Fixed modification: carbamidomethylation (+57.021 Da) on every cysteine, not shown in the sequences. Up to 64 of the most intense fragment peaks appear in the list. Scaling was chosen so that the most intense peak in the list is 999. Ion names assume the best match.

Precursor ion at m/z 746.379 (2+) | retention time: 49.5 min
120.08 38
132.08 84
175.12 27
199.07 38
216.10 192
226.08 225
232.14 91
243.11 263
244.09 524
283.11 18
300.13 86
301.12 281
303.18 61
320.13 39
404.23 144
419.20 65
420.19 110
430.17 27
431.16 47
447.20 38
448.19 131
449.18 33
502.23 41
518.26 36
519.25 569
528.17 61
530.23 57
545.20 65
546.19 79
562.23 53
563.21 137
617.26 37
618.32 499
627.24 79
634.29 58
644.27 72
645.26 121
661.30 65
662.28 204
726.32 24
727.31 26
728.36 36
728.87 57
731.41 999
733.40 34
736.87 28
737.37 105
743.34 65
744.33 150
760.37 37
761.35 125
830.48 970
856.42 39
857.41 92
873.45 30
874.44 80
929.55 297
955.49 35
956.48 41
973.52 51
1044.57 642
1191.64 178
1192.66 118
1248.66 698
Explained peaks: 731.41 [y7], 830.48 [y8], 1248.66 [y12], 1044.57 [y10], 519.25 [y5], 244.09 [b2], 618.32 [y6], 929.55 [y9], 301.12 [b3], 226.08 [b2-18], 662.28 [b6], 216.10 [a2], 1191.64 [y11], 744.33 [b7-17], 404.23 [y4], 563.21 [b5], 448.19 [b4], 761.35 [b7], 645.26 [b6-17], 420.19 [a4], 737.37 [precursor-18^2], 857.41 [b8-17], 232.14 [y2], 874.44 [b8], 546.19 [b5-17], 644.27 [b6-18], 545.20 [b5-18], 743.34 [b7-18], 303.18 [y3], 634.29 [a6], 431.16 [b4-17], 502.23 [y5-17], 956.48 [b9-17], 320.13 [int GFD], 856.42 [b8-18], 120.08 [imm. F], 955.49 [b9-18], 430.17 [b4-18], 175.12 [y1], 283.11 [b3-18]
Top hit: NQ(deam)GFDVVLVDTAGR, probability 55% / N(deam)QGFDVVLVDTAGR, probability 40%
The site of the modification is ambiguous.
Protein: Signal recognition particle receptor subunit alpha (SRPRA, P08240) | Location: 511-524 | Neutral mass: 1490.743 Da

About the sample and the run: Species of origin: Homo sapiens. Digested with trypsin. Acquired with HCD fragmentation.